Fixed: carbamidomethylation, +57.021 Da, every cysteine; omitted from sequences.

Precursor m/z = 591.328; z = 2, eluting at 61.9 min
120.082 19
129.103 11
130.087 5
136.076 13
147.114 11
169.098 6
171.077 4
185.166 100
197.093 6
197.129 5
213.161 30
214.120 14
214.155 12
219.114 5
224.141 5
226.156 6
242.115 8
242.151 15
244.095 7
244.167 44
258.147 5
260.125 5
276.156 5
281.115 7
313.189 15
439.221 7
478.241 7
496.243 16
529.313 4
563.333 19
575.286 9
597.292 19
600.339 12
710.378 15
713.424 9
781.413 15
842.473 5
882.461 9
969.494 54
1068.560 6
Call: LVSTALTGYEK, 99%
Molecular formula: C53H88N12O18
Monoisotopic mass: 1180.6340 Da
Share of listed intensity explained: 59%
Backbone bonds with an ion: 10 of 10
Protein: Large ribosomal subunit protein bL33m (CAALFM_C306240CA, A0A1D8PKF3)
Location: 13-23
Peaks accounted for: 129.10: y1-18, 130.09: y1-17, 136.08: Imm-Y, 147.11: y1, 185.17: a2, 213.16: b2, 242.12: int(STA-18), 258.15: y2-18, 260.13: int(STA), 276.16: y2, 439.22: y3, 496.24: y4, 597.29: y5, 710.38: y6, 781.41: y7, 882.46: y8, 969.49: y9, 1068.56: y10

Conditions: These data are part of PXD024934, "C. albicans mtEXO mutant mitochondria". Species sampled: Candida albicans. Experimental condition: material: isolated mitochondria; extract: FASP trypsin digest. Digestion: trypsin. Measured on LTQ Orbitrap Elite (HCD).